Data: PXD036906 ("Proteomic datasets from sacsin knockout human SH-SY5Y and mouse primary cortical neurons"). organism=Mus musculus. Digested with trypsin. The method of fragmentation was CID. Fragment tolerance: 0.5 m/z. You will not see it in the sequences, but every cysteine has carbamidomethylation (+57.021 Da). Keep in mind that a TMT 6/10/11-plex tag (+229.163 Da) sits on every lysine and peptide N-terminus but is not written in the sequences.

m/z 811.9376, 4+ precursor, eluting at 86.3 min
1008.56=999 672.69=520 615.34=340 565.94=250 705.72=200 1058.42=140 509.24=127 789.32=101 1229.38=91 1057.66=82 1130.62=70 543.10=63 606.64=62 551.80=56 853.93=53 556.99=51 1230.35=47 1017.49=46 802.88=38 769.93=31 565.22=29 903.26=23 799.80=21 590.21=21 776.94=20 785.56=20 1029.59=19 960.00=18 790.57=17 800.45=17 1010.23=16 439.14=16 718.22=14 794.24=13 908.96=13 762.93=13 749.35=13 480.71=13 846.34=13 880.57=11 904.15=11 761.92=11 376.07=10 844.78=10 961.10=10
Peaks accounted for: 789.32: y12 2+, 853.93: y13 2+, 903.26: y14 2+, 1008.56: y16 2+, 672.69: y16 3+, 1058.42: y17 2+, 705.72: y17 3+, 590.21: b3, 1017.49: b7, 509.24: b7 2+, 1130.62: b8, 565.94: b8 2+, 1229.38: b9, 615.34: b9 2+, 769.93: b12 2+, 1230.35: b9 M+1
Potential peptides:
  SICQQNGIVPIVEPEILPDGDHDLK - fairly high
Molecular formula: C137[13C]8H236N34[15N]2O45S | Monoisotopic mass: 3243.7215 Da | Precursor mass error: -0.1 ppm | Share of listed intensity explained: 81% | Bond coverage: 7 of 24 | Peptide ends: one end was not made by the enzyme